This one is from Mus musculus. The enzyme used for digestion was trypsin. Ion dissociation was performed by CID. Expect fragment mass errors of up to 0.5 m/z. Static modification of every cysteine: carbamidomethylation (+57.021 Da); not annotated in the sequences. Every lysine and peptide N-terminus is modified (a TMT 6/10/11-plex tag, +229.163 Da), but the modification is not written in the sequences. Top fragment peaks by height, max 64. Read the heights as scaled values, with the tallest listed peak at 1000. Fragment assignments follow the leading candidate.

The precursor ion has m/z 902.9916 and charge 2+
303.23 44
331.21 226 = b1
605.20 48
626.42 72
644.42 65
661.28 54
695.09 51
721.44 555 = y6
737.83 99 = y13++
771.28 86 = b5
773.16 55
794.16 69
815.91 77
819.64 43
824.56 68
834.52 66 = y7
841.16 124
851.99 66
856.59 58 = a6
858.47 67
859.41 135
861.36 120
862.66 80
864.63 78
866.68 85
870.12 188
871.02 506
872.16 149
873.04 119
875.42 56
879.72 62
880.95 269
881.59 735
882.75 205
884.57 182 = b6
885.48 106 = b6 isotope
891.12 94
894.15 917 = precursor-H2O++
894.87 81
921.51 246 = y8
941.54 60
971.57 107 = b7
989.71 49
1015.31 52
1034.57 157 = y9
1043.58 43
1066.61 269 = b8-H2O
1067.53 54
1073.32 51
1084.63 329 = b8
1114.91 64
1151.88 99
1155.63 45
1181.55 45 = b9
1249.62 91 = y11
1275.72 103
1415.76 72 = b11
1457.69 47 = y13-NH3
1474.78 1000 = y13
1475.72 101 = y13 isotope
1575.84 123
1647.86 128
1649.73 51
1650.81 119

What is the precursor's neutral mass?
Applying (m/z − 1.00728) × 2 yields 1803.969 Da.

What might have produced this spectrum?
- TPQNTISIPYASQR (0.99)